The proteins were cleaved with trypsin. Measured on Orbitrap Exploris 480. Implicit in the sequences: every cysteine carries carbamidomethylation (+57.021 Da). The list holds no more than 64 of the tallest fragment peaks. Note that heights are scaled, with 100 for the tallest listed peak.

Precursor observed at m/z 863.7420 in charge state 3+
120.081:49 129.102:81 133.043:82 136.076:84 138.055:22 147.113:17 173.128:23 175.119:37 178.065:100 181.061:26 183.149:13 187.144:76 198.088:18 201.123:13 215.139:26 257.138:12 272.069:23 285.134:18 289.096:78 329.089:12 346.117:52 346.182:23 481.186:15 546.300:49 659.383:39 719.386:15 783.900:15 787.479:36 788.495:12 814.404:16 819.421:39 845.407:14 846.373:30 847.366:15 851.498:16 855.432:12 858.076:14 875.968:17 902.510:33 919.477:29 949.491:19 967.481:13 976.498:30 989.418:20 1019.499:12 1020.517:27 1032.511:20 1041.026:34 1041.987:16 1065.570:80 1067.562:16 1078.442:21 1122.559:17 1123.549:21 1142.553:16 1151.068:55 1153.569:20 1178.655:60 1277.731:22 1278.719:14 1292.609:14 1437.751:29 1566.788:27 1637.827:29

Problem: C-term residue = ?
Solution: It is arginine (R).

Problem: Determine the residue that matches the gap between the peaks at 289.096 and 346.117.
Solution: Gap: 57.021 | Match: glycine (G) | Residue mass: 57.021

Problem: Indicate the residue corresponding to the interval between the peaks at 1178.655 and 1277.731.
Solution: Taking the difference yields 99.076, in agreement with valine (V), residue mass 99.068.

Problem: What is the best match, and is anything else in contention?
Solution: CQGYENSLAECVIYDKISLGNR
Confidence: near certain

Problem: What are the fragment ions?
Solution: 133.04: a1; 136.08: immonium Y; 173.13: SL-CO internal; 175.12: y1; 201.12: SL internal; 272.07: b2-NH3; 289.10: b2; 329.09: b3-NH3; 346.12: b3; 346.18: y3; 546.30: y5; 659.38: y6; 719.39: y12++; 783.90: y13++; 787.48: y7; 819.42: y14++; 858.08: p-NH3+++; 875.97: y15++; 902.51: y8; 919.48: y16++; 967.48: y17-H2O++; 976.50: y17++; 1032.51: y18-NH3++; 1041.03: y18++; 1065.57: y9; 1122.56: y19++; 1142.55: y20-NH3++; 1151.07: y20++; 1178.66: y10; 1277.73: y11; 1437.75: y12; 1566.79: y13; 1637.83: y14

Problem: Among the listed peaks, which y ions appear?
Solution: y1, y3, y5, y6, y7, y8, y9, y10, y11, y12, y13, y14, y15, y16, y17, y18, y19 and y20.

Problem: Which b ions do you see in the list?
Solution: b2 and b3.

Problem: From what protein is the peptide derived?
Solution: trypsin (cfi, A0A8C4H1E1), residues 227 to 248.

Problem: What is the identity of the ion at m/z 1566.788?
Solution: Ion: y13. m/z: 1566.788. Corresponds to the last 13 residues (ECVIYDKISLGNR), charge 1+.